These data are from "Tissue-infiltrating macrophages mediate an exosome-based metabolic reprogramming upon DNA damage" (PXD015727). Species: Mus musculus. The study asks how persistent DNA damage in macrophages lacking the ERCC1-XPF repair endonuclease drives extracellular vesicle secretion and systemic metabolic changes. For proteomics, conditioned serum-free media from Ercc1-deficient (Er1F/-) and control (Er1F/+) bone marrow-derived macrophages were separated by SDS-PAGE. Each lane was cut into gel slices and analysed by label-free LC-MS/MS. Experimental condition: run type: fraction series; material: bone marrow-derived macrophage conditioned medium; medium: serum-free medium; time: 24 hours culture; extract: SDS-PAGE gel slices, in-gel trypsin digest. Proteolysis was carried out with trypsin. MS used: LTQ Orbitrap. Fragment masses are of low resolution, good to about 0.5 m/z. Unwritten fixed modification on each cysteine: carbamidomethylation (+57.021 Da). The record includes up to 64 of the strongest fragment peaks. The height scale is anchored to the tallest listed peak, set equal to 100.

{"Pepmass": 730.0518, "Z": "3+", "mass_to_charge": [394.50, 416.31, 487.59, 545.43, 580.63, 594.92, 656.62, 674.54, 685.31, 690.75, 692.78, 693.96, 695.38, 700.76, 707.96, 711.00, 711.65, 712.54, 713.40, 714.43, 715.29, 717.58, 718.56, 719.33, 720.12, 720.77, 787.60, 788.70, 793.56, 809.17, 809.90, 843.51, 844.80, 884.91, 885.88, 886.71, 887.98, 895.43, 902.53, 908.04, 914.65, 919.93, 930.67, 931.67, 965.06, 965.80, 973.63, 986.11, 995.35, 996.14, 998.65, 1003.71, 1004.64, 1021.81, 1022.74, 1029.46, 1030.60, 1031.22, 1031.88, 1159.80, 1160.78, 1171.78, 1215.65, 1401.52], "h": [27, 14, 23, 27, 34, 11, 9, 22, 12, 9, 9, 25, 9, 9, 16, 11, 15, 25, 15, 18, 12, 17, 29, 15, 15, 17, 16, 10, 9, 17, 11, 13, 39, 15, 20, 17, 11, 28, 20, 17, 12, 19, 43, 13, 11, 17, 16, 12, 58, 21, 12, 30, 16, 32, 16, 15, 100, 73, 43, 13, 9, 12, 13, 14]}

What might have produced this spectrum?
KAEATASALADADADLEERLK
ID confidence: near certain

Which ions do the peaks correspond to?
1030.60 = y20^2+; 995.35 = y19^2+; 930.67 = y18^2+; 844.80 = y16^2+; 580.63 = y10^2+; 1021.81 = b20^2+; 895.43 = y17^2+; 394.50 = y6^2+; 545.43 = y4; 674.54 = y5; 902.53 = y7; 809.17 = y15^2+; 973.63 = y8; 787.60 = y6; 1029.46 = b11; 1401.52 = b15; 416.31 = y3; 1215.65 = b13; 843.51 = b9; 1159.80 = y10; 914.65 = b10; 965.06 = b19^2+; 788.70 = y6 isotope; 1160.78 = y10 isotope

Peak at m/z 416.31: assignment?
Assignment for m/z 416.31: y3, i.e. the last 3 residues (RLK), charge 1+.

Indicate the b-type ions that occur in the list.
b9, b10, b11, b13, b15, b19 and b20.